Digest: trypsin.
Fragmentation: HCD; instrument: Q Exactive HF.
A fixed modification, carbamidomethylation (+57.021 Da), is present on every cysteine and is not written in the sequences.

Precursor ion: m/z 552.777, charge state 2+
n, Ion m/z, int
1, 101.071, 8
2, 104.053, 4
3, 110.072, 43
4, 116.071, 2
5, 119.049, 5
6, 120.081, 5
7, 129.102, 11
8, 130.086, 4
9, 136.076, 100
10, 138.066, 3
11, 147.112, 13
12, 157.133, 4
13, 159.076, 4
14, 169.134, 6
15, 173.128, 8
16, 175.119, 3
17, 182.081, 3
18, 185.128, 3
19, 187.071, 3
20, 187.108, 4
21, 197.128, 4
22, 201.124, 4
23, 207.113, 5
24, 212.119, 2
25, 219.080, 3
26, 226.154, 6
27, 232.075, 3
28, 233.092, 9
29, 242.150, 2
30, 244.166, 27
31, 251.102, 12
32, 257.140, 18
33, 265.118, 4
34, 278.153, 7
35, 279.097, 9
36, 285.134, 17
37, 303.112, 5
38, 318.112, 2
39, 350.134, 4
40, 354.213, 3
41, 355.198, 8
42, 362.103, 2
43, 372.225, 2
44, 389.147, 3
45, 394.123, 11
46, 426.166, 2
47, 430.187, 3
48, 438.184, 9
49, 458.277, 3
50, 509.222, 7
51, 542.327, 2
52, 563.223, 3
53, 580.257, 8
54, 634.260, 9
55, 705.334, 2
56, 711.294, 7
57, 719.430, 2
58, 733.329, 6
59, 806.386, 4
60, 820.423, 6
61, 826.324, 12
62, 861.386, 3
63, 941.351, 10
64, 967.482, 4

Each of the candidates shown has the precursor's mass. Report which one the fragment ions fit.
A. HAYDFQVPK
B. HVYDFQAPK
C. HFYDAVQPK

Option C: HFYDAVQPK.

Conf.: very strong
Peak assignments: 101.071 immonium Q, 110.072 immonium H, 120.081 immonium F, 129.102 y1-H2O, 130.086 y1-NH3, 136.076 immonium Y, 147.112 y1, 159.076 internal DA-CO, 187.071 internal DA, 226.154 y2-H2O, 244.166 y2, 257.140 a2, 285.134 b2, 350.134 internal YDA, 354.213 y3-H2O, 355.198 y3-NH3, 372.225 y3, 426.166 internal FYD, 430.187 b3-H2O, 542.327 y5, 563.223 b4, 634.260 b5, 705.334 a6, 733.329 b6, 820.423 y7, 861.386 b7, 967.482 y8
Likely interfering peptide: YDDMAACMK (2+, m/z 552.71): 278.153 y2, 279.097 b2, 394.123 b3, 438.184 y3, 509.222 y4, 580.257 y5, 711.294 y6, 826.324 y7, 941.351 y8